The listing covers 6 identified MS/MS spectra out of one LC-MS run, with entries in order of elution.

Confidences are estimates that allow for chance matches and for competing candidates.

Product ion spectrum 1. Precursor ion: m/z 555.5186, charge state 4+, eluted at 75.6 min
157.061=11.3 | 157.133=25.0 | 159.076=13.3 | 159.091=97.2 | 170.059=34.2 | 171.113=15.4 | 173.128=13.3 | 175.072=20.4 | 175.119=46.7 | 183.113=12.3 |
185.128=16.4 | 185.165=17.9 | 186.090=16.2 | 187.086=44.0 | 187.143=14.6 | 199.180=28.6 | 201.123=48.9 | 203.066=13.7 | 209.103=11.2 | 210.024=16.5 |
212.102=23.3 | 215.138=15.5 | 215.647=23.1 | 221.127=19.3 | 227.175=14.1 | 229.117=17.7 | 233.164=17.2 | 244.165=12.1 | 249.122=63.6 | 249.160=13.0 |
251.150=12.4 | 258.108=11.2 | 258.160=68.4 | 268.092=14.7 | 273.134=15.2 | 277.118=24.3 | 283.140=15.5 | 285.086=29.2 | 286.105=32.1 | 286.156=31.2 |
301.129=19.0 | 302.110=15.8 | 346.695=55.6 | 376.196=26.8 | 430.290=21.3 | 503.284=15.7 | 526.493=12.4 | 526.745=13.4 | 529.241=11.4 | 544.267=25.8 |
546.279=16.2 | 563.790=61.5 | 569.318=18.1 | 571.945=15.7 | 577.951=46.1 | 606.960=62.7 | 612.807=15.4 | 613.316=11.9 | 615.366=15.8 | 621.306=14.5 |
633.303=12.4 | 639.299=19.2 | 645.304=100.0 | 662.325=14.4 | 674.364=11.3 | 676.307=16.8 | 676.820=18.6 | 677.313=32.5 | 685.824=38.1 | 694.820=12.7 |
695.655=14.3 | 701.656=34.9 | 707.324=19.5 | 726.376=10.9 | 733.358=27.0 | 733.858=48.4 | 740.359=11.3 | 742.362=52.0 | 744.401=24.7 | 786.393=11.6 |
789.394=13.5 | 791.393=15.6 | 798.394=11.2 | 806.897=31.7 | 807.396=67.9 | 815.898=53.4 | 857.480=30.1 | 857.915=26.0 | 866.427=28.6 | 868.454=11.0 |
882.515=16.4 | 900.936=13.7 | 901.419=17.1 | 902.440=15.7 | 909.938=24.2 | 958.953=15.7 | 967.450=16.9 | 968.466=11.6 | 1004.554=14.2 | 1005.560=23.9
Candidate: VWN(+0.98)STFIEDYRDFDRVR
Match confidence: 98%
Molecular formula: C100H143N27O31
Precursor error: +0.4 ppm
Source protein: Integrin alpha-3 (ITGA3, P26006)
What each peak is: 175.119 -> y1+, 430.290 -> y3+, 215.647 -> y3++, 346.695 -> y5++, 563.790 -> y8++, 376.196 -> y8+++, 621.306 -> y9++, 685.824 -> y10++, 742.362 -> y11++, 815.898 -> y12++, 544.267 -> y12+++, 866.427 -> y13++, 577.951 -> y13+++, 909.938 -> y14++, 606.960 -> y14+++, 967.450 -> y15++, 645.304 -> y15+++, 707.324 -> y16+++, 286.156 -> b2+, 674.364 -> y5-H2O+, 789.394 -> y6-H2O+, 676.820 -> y10-H2O++, 677.313 -> y10-NH3++, 733.358 -> y11-H2O++, 733.858 -> y11-NH3++, 806.897 -> y12-H2O++, 857.915 -> y13-NH3++, 900.936 -> y14-H2O++, 901.419 -> y14-NH3++, 958.953 -> y15-NH3++, 258.160 -> a2+, 175.072 -> internal N(+0.98)S-CO, 203.066 -> internal N(+0.98)S, 221.127 -> internal TF-CO, 249.122 -> internal TF, 302.110 -> internal WN(+0.98), 159.091 -> immonium W

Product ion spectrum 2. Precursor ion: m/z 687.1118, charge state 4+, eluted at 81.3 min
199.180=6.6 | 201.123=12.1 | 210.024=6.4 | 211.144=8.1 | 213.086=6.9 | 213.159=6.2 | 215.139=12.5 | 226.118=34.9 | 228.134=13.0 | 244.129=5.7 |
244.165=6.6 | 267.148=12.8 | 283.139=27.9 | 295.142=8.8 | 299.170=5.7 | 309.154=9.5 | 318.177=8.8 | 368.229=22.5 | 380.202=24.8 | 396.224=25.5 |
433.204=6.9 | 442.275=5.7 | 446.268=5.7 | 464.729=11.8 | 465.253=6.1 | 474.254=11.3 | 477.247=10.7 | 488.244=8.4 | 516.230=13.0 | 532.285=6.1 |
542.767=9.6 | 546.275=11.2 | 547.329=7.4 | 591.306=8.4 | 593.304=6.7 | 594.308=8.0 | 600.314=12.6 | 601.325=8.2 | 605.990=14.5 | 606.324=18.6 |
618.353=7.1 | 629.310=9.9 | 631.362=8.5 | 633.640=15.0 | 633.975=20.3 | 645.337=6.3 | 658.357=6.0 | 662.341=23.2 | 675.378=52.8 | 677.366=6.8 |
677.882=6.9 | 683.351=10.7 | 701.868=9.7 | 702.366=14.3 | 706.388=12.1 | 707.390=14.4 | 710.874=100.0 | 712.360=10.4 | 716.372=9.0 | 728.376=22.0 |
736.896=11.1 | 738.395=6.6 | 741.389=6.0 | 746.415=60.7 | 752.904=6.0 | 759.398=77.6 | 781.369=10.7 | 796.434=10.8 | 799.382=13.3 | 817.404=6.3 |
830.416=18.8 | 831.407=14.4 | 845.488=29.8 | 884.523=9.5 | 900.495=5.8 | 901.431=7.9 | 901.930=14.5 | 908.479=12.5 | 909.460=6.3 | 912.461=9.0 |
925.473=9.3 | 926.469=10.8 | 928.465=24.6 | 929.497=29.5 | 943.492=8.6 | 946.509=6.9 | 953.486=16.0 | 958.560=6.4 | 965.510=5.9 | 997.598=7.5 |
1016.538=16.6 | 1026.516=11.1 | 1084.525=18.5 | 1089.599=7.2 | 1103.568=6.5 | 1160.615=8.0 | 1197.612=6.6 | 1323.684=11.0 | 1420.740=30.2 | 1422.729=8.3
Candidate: IADTN(+0.98)ITSIPQGLPPSLTELHLDGNK
Match confidence: 90%
Molecular formula: C120H197N31O42
Precursor error: -1.9 ppm
Source protein: Decorin (DCN, P07585)
What each peak is: 318.177 -> y3+, 433.204 -> y4+, 683.351 -> y6+, 796.434 -> y7+, 925.473 -> y8+, 1026.516 -> y9+, 1323.684 -> y12+, 662.341 -> y12++, 1420.740 -> y13+, 710.874 -> y13++, 474.254 -> y13+++, 908.479 -> y17++, 605.990 -> y17+++, 706.388 -> y20+++, 516.230 -> b5+, 629.310 -> b6+, 817.404 -> b8+, 1422.729 -> b14+, 244.129 -> y2-NH3+, 701.868 -> y13-H2O++, 702.366 -> y13-NH3++, 712.360 -> b7-H2O+, 799.382 -> b8-H2O+, 912.461 -> b9-H2O+, 283.139 -> internal PQG, 299.170 -> internal QGL, 396.224 -> internal IPQG, 606.324 -> y17+++ isotope, 926.469 -> y8+ isotope

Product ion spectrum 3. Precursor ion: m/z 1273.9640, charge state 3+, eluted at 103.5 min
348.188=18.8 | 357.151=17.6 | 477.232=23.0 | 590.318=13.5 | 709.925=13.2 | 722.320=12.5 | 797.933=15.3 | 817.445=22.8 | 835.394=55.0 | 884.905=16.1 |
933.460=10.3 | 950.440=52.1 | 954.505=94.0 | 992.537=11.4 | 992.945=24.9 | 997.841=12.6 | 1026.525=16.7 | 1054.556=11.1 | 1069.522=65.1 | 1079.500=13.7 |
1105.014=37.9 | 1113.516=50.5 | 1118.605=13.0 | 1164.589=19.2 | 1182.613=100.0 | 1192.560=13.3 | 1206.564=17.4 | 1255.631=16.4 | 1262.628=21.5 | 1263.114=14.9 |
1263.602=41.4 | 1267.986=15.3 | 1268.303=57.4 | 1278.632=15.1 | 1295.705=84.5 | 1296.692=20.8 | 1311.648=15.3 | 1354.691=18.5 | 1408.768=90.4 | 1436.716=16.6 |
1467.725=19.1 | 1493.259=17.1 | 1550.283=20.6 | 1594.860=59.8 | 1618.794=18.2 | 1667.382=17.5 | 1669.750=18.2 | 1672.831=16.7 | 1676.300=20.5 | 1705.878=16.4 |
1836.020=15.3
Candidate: NNQIDHIDEKAFEN(+0.98)VTDLQWLILDHNLLENSK
Match confidence: 99%
Molecular formula: C168H259N45O57
Precursor error: -1.3 ppm
Source protein: Lumican (LUM, P51884)
What each peak is: 348.188 -> y3+, 477.232 -> y4+, 590.318 -> y5+, 817.445 -> y7+, 954.505 -> y8+, 1069.522 -> y9+, 1182.613 -> y10+, 1295.705 -> y11+, 1408.768 -> y12+, 1594.860 -> y13+, 797.933 -> y13++, 1836.020 -> y15+, 1026.525 -> y17++, 1493.259 -> y25++, 357.151 -> b3+, 722.320 -> b6+, 835.394 -> b7+, 950.440 -> b8+, 1278.632 -> b11+, 1669.750 -> b14+, 884.905 -> b15++, 992.945 -> b17++, 1113.516 -> b19++, 1206.564 -> b20++, 1263.114 -> b21++, 1164.589 -> y10-H2O+, 1705.878 -> y14-NH3+, 1262.628 -> y21-H2O++, 1105.014 -> b19-NH3++, 1267.986 -> precursor-H2O+++, 1268.303 -> precursor-NH3+++

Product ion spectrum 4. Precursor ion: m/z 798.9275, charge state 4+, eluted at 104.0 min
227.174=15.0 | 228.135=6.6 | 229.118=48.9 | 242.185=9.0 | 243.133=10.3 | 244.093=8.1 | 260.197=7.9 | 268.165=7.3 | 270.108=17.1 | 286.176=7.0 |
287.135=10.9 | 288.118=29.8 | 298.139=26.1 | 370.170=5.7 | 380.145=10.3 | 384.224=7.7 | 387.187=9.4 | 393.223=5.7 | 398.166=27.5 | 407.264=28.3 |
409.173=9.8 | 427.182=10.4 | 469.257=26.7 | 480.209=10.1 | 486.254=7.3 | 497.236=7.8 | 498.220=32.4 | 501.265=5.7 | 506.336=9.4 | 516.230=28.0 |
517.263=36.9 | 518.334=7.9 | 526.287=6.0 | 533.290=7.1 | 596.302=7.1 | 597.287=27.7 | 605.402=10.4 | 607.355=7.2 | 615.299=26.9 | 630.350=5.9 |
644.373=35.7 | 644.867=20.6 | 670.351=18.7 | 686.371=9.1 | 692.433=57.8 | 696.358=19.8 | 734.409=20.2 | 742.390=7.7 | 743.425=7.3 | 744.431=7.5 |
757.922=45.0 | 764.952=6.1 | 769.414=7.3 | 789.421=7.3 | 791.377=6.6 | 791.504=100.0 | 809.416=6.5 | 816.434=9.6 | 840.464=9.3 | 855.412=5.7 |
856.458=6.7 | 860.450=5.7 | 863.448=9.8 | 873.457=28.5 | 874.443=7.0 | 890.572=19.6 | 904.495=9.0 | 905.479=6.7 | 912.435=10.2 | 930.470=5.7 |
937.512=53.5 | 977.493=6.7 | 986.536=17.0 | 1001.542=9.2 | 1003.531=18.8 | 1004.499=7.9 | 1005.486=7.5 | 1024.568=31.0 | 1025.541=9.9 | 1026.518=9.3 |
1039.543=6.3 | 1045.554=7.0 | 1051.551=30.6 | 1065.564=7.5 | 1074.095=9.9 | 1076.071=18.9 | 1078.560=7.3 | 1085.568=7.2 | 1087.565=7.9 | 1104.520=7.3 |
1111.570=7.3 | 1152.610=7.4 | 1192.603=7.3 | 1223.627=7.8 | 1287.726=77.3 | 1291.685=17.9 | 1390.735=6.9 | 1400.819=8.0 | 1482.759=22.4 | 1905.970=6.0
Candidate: EVSEAVVDTLESEYLKIPGDQVVSVVFIK
Match confidence: 90%
Molecular formula: C145H234N32O48
Precursor error: -1.4 ppm
Source protein: Basement membrane-specific heparan sulfate proteoglycan core protein (HSPG2, P98160)
What each peak is: 260.197 -> y2+, 407.264 -> y3+, 506.336 -> y4+, 605.402 -> y5+, 692.433 -> y6+, 791.504 -> y7+, 890.572 -> y8+, 1287.726 -> y12+, 644.373 -> y12++, 1400.819 -> y13+, 764.952 -> y14++, 229.118 -> b2+, 516.230 -> b5+, 615.299 -> b6+, 1905.970 -> b17+, 242.185 -> y2-H2O+, 298.139 -> b3-H2O+, 427.182 -> b4-H2O+, 498.220 -> b5-H2O+, 597.287 -> b6-H2O+, 696.358 -> b7-H2O+, 912.435 -> b9-H2O+, 1192.603 -> b22-H2O++, 268.165 -> internal IPG, 270.108 -> internal PGD, 286.176 -> internal VVS, 288.118 -> internal SEA, 380.145 -> internal SEY, 387.187 -> internal VSEA, 398.166 -> internal PGDQ, 497.236 -> internal PGDQV, 518.334 -> internal YLKI, 596.302 -> internal PGDQVV

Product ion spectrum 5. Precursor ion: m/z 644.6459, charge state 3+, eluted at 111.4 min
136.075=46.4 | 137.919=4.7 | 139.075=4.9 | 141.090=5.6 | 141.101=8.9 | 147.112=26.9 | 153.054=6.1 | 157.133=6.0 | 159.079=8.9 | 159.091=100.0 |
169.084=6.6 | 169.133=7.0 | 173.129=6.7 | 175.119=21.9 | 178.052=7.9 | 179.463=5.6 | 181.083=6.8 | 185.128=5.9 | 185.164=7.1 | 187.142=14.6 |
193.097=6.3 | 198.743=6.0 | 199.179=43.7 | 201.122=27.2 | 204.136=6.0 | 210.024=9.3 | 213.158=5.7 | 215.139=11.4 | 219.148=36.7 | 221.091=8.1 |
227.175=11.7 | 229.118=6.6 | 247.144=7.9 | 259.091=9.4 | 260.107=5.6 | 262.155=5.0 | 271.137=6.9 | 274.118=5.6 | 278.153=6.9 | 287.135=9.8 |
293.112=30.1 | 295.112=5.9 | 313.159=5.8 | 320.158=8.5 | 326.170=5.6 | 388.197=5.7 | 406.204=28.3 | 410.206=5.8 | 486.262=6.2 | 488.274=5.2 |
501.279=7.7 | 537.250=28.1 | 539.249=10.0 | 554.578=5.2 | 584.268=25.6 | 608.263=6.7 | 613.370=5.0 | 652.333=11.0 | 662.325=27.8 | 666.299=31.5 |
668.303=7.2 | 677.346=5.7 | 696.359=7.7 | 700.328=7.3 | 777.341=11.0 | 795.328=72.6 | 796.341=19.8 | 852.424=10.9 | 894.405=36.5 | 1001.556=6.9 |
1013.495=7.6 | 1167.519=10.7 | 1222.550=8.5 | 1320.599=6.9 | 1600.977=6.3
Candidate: FVYELLSWVEEMQMK
Match confidence: 99%
Molecular formula: C90H134N18O25S2
Precursor error: -2.6 ppm
Source protein: Microtubule-actin cross-linking factor 1, isoforms 1/2/3/4/5 (MACF1, Q9UPN3)
What each peak is: 147.112 -> y1+, 278.153 -> y2+, 537.250 -> y4+, 666.299 -> y5+, 795.328 -> y6+, 894.405 -> y7+, 1167.519 -> y9+, 247.144 -> b2+, 410.206 -> b3+, 539.249 -> b4+, 652.333 -> b5+, 219.148 -> a2+, 173.129 -> internal LS-CO, 199.179 -> internal LL-CO, 201.122 -> internal LS, 227.175 -> internal LL, 229.118 -> internal VE, 259.091 -> internal EE, 260.107 -> internal MQ, 274.118 -> internal SW, 293.112 -> internal YE, 136.075 -> immonium Y, 159.091 -> immonium W

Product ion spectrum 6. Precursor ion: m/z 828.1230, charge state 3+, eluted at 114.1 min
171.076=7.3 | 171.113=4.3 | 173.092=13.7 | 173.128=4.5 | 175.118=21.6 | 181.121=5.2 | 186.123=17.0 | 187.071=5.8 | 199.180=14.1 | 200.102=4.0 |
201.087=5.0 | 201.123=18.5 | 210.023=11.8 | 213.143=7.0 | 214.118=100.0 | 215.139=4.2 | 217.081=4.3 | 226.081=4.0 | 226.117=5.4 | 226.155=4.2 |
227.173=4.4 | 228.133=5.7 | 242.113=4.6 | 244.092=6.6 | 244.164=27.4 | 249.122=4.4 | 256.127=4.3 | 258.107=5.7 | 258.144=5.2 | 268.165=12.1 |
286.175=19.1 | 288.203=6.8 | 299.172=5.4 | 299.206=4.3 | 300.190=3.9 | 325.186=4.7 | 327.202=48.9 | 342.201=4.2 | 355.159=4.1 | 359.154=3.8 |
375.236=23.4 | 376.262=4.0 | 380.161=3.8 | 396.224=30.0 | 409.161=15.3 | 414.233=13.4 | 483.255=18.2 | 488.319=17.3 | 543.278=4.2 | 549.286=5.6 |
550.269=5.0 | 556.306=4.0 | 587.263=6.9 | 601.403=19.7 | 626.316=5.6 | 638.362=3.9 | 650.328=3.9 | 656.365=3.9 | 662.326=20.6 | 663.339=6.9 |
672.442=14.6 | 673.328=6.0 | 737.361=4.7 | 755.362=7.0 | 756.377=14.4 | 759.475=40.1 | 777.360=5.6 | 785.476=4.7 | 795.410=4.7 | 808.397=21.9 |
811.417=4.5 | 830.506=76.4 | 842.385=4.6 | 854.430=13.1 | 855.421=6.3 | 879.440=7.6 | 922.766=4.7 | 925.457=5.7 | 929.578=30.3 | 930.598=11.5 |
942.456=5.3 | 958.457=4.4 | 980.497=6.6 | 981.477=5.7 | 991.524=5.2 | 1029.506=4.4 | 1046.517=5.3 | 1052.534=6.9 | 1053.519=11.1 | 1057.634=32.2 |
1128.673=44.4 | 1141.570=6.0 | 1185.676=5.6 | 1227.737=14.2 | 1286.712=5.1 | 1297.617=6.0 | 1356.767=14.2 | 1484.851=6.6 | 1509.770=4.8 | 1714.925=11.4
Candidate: (+43.01)-AVLSSPAVTEQEVAQVASAILSLR
Match confidence: 99%
Molecular formula: C107H184N30O37
Precursor error: +1.3 ppm
Source protein: Laminin subunit beta-3 (LAMB3, Q13751)
What each peak is: 175.118 -> y1+, 288.203 -> y2+, 375.236 -> y3+, 488.319 -> y4+, 601.403 -> y5+, 672.442 -> y6+, 759.475 -> y7+, 830.506 -> y8+, 929.578 -> y9+, 1057.634 -> y10+, 1128.673 -> y11+, 1227.737 -> y12+, 1356.767 -> y13+, 1484.851 -> y14+, 1714.925 -> y16+, 214.118 -> b2+, 327.202 -> b3+, 414.233 -> b4+, 396.224 -> b4-H2O+, 483.255 -> b5-H2O+, 980.497 -> b10-H2O+, 186.123 -> a2+, 299.206 -> a3+, 171.113 -> internal AV, 173.128 -> internal LS-CO, 199.180 -> internal IL-CO, 200.102 -> internal AQ, 201.123 -> internal LS, 227.173 -> internal IL, 228.133 -> internal QV, 256.127 -> internal SPA, 258.107 -> internal EQ, 258.144 -> internal VAS, 268.165 -> internal PAV, 299.172 -> internal VAQ, 300.190 -> internal VLS, 359.154 -> internal TEQ, 626.316 -> internal PAVTEQ

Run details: Sampled organism(s): Homo sapiens. Sample conditions: material: lung tissue; clinical group: adjacent non-malignant lung tissue; method: nanoLC-MS/MS, Q Exactive Plus, data-dependent, label-free. Proteolytic enzyme: trypsin. Peptides were fragmented with HCD.